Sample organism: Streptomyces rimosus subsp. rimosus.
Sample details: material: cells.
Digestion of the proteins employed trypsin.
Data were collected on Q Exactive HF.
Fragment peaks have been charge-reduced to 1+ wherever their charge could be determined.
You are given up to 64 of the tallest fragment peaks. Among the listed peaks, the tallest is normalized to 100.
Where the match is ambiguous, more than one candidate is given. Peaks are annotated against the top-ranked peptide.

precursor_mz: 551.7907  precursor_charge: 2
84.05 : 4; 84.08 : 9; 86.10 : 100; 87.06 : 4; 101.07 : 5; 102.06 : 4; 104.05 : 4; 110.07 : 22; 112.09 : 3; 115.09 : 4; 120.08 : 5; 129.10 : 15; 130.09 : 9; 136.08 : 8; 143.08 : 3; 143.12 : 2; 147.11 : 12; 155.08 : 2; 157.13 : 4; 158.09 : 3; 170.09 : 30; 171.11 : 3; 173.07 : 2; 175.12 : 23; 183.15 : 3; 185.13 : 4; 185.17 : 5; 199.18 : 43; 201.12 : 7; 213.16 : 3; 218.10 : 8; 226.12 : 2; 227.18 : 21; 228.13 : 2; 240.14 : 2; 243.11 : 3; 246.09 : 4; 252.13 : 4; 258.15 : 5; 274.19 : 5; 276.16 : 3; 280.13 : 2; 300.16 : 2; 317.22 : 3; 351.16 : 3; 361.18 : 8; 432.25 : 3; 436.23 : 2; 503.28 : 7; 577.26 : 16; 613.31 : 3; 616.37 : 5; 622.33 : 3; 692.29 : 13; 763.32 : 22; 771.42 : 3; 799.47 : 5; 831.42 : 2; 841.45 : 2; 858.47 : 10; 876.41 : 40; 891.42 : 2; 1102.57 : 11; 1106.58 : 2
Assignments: [(86.10, "imm L/I"), (112.09, "imm R-NH3"), (157.13, "int. LA-CO"), (158.09, "y1-NH3"), (175.12, "y1"), (185.13, "int. LA"), (199.18, "a2"), (227.18, "b2"), (300.16, "int. LAD"), (361.18, "y3"), (577.26, "y5"), (692.29, "y6"), (763.32, "y7"), (876.41, "y8"), (1102.57, "parent")]
Candidate: LILADTDADR
Probability: 99%
Lower-ranked matches: none
Modified residues: none | Elemental formula: C46H79N13O18 | Calculated mass: 1101.5666 Da | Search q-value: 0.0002 | Protein match: Pyruvate, phosphate dikinase (ppdK, A0ABY3Z840) | Order taken from the database: T6-D7, A8-D9